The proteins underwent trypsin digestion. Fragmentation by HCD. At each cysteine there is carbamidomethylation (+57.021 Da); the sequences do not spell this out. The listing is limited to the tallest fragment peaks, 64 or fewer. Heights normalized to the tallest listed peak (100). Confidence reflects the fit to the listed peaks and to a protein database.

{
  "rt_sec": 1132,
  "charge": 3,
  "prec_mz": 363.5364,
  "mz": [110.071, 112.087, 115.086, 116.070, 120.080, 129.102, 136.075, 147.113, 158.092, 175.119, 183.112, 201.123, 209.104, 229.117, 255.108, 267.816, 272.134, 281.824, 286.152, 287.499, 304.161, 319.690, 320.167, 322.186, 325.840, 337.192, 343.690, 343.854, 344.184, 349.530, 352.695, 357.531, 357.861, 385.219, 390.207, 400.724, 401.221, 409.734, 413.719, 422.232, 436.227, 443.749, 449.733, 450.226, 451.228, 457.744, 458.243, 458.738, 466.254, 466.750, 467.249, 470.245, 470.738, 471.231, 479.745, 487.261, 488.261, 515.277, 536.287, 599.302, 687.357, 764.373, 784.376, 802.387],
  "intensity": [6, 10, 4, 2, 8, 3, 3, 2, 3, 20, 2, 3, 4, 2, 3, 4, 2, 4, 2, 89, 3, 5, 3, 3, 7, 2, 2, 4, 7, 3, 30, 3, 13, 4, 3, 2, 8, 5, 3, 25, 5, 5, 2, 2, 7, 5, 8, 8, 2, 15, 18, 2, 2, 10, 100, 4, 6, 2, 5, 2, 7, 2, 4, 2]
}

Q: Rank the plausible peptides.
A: LDRPRFER
Match probability: 99%
Close rivals: none

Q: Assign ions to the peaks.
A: {"112.087": "imm R-NH3", "120.080": "imm F", "158.092": "y1-NH3+", "175.119": "y1+", "201.123": "a2+", "229.117": "b2+", "272.134": "DR internal", "286.152": "y2-H2O+", "287.499": "y6+++", "304.161": "y2+", "319.690": "b5++", "325.840": "y7+++", "343.690": "y5-H2O++", "344.184": "y5-NH3++", "352.695": "y5++", "357.531": "p-H2O+++", "357.861": "p-NH3+++", "385.219": "b3+", "422.232": "y6-NH3++", "451.228": "y3+", "457.744": "b7++", "479.745": "y7-NH3++", "488.261": "y7++", "687.357": "y5-NH3+"}